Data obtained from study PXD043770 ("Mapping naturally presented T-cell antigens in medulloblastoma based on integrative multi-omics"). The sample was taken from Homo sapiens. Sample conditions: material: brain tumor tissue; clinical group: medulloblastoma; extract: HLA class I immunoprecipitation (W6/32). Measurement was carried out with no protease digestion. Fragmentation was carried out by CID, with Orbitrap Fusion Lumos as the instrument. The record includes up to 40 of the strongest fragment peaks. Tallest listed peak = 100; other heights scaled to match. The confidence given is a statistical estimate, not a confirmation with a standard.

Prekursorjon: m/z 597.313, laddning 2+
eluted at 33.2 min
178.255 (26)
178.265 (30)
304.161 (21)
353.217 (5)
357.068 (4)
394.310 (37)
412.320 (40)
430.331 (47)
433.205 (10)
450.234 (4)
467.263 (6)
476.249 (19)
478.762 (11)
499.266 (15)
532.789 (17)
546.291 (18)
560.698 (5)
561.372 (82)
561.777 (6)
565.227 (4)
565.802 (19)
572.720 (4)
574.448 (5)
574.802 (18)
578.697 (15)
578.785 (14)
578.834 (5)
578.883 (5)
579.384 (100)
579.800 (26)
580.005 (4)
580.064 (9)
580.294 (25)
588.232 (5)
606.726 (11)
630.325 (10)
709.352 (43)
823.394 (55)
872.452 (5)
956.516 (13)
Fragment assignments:
ion	m/z
y2	304.161
y3	433.205
y4	546.291
y5	709.352
y6	823.394
y7^2+	476.249
y8^2+	532.789
b3-H2O	353.217
b4-H2O	467.263
b5-H2O	630.325
b7-H2O	872.452
First choice: EIKNYIEER
Confidence: 99%
Mods: none
Calculated mass: 1192.6088 Da
Source protein: Guanine nucleotide-binding protein G(I)/G(S)/G(O) subunit gamma-11 (GNG11, P61952)
Residues: 39-47
Organism: Homo sapiens
Precursor neutral mass: 1192.611 Da